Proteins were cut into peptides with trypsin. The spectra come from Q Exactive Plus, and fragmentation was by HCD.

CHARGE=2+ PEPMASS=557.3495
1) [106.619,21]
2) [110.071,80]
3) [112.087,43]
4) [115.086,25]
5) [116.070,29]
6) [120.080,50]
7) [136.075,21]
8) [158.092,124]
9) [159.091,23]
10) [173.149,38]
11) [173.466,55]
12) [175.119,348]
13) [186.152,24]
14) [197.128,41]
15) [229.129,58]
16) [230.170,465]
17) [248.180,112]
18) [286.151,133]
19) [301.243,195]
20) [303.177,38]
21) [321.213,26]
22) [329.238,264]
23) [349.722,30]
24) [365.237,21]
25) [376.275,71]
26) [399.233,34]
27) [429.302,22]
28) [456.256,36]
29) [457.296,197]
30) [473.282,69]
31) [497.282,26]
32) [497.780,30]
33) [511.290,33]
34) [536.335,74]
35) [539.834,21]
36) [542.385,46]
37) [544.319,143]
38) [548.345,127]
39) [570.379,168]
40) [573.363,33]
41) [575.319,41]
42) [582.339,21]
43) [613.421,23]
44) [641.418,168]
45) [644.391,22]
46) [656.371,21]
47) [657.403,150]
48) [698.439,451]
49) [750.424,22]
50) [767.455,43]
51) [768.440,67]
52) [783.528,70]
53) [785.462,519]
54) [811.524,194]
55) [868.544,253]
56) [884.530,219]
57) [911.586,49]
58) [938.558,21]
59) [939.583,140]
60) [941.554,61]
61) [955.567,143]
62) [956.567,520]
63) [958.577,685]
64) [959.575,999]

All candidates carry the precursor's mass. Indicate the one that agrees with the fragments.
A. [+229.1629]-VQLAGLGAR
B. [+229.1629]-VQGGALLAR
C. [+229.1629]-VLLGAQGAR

[+229.1629]-VQLAGLGAR, candidate A.

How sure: secure
Peak identities:
* 175.119 = y1
* 303.177 = y3
* 473.282 = y5
* 544.319 = y6
* 657.403 = y7
* 785.462 = y8
* 329.238 = b1
* 457.296 = b2
* 570.379 = b3
* 641.418 = b4
* 698.439 = b5
* 811.524 = b6
* 868.544 = b7
* 939.583 = b8
* 158.092 = y1-17
* 229.129 = y2-17
* 286.151 = y3-17
* 399.233 = y4-17
* 456.256 = y5-17
* 768.440 = y8-17
* 301.243 = a1
* 429.302 = a2
* 542.385 = a3
* 613.421 = a4
* 783.528 = a6
* 911.586 = a8
* 548.345 = parent-18^2
* 112.087 = immonium R-17
* 230.170 = whole tag